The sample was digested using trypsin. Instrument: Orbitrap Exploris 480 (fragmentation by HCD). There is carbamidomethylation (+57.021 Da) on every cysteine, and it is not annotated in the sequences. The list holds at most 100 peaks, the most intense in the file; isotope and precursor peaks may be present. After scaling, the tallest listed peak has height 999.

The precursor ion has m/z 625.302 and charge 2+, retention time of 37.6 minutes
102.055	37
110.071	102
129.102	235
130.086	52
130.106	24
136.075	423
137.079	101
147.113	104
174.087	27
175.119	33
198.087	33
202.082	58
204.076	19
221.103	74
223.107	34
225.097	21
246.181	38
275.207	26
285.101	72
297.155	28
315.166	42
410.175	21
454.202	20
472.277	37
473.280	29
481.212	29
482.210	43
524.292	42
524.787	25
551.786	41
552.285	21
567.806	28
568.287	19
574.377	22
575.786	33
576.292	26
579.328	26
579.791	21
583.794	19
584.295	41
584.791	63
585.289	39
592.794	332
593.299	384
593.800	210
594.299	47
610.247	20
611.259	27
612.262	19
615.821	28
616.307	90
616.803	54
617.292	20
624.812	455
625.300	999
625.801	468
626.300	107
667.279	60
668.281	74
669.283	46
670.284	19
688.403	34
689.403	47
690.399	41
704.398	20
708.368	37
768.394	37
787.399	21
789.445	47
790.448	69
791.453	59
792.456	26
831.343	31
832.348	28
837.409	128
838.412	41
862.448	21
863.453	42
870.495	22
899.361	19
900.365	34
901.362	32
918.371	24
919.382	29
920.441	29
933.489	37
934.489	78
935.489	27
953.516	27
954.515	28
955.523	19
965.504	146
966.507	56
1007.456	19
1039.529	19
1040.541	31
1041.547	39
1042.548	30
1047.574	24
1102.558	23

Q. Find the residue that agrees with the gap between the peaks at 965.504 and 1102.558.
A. It works out to 137.054, which fits histidine (H) (residue mass 137.059).

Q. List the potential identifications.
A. M[+15.9949]HKEEGLSFR
Certainty: high, 99%

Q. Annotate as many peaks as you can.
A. 102.06 (immonium E) | 110.07 (immonium H) | 175.12 (y1) | 221.10 (b2-CH4SO) | 285.10 (b2) | 551.79 (y9++) | 552.29 (y9++ 13C) | 579.33 (y5) | 593.30 (precursor-CH4SO++) | 593.80 (precursor-CH4SO++ 13C) | 594.30 (precursor-CH4SO++ 13C2) | 625.30 (precursor++) | 625.80 (precursor++ 13C) | 626.30 (precursor++ 13C2) | 708.37 (y6) | 837.41 (y7) | 838.41 (y7 13C) | 965.50 (y8) | 966.51 (y8 13C) | 1102.56 (y9)

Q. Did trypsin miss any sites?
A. The number of missed sites is 1: after K3.